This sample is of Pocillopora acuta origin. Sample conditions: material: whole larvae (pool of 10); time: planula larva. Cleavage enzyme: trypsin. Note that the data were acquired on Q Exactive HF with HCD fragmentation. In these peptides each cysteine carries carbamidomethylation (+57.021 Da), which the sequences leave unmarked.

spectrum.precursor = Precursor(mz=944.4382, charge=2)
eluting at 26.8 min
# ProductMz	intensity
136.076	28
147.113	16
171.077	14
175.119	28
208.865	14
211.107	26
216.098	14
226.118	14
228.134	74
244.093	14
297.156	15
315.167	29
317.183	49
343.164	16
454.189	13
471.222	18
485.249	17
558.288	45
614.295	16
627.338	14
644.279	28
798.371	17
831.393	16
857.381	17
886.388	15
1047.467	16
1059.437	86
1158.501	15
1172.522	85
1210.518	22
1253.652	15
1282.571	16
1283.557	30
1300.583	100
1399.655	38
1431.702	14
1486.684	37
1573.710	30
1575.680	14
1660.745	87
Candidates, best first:
#1 VQSSSVQLDSNEEFYR (confident, 99%)
Formula: C80H122N22O31
Precursor error: -1.5 ppm
Cleavages seen: 11 of 15
Stretches of unproven order: V1-Q2, D9-S10, N11-E12, F14-Y15
Ion assignments:
imm Y: 136.076
y1: 175.119
b2-NH3: 211.107
internal QS: 216.098
b2: 228.134
internal NE: 244.093
b3-H2O: 297.156
b3: 315.167
b5-H2O: 471.222
y3: 485.249
y4: 614.295
y6: 857.381
y15-NH3^2+: 886.388
y8: 1059.437
y9: 1172.522
y10-H2O: 1282.571
y10-NH3: 1283.557
y10: 1300.583
y11: 1399.655
y12: 1486.684
y13: 1573.710
y14: 1660.745